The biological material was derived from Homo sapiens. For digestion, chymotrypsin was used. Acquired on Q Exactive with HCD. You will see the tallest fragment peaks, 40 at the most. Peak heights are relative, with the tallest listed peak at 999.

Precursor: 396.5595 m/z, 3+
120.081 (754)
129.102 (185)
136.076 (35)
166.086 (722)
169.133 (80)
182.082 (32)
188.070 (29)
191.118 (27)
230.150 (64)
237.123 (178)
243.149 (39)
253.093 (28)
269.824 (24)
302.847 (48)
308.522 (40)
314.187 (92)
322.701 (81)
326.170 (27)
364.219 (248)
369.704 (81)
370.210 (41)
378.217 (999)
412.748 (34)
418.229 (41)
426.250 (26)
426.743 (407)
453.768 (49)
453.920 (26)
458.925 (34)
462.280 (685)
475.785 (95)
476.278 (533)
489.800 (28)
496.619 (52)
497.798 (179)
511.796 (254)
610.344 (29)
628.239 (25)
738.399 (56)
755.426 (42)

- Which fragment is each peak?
  - immonium F, 120.08
- y1, 166.09
- y2, 237.12
- b5++, 314.19
- b6-NH3++, 369.70
- b6++, 378.22
- b7-NH3++, 418.23
- b7++, 426.74
- b8++, 476.28
- b9++, 511.80
- b5-NH3, 610.34
- b6-NH3, 738.40
- b6, 755.43

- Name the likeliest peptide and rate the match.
  RRSINQPVAF
Confidence in the match: high, 99%
Close rivals: none